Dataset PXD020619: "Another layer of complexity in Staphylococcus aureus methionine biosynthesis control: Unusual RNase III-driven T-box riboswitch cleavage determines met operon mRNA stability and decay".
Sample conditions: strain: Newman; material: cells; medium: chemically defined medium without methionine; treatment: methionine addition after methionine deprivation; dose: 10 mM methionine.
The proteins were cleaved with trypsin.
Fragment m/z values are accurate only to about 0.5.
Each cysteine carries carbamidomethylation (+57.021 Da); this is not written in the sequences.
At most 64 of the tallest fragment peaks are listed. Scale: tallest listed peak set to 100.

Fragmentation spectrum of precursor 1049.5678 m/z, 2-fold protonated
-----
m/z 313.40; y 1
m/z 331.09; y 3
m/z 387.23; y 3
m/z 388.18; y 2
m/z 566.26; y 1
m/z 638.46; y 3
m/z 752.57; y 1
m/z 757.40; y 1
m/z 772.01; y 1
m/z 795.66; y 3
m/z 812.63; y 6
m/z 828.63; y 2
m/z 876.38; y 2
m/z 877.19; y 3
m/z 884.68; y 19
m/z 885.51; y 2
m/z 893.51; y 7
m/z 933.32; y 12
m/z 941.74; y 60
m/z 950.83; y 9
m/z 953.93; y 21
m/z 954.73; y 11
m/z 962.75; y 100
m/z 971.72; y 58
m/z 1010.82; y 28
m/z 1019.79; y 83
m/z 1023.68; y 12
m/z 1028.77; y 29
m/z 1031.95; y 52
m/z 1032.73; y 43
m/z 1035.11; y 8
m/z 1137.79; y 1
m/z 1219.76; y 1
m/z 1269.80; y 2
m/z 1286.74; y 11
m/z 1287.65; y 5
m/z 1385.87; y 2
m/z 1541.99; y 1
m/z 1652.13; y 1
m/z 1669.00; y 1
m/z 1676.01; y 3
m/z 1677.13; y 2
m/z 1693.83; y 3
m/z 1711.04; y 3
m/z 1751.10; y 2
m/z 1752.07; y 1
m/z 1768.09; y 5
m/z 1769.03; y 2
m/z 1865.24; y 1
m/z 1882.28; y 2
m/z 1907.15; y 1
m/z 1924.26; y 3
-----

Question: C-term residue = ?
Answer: Arginine (R)

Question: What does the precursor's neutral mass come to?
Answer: It is 2097.121 Da, since (m/z − 1.00728) × 2 gives that value.

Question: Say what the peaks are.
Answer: y6-NH3 (795.66) | y6 (812.63) | b16^2 or y15-H2O^2 (884.68) | y15^2 (893.51) | y7 (941.74) | b17-H2O^2 (953.93) | b17^2 or y17-H2O^2 (962.75) | y17^2 (971.72) | y8-NH3 (1023.68) | b12-NH3 (1269.80) | b12 (1286.74) | b12 iso1 (1287.65) | b13 (1385.87) | b14 (1541.99) | y14-H2O (1711.04) | b16-NH3 (1751.10) | b16-NH3 iso1 (1752.07) | b17-NH3 (1907.15)

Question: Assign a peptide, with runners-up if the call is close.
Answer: RVGGSNYQVPVEVRPERR
P(correct): 0.99
Next best: none found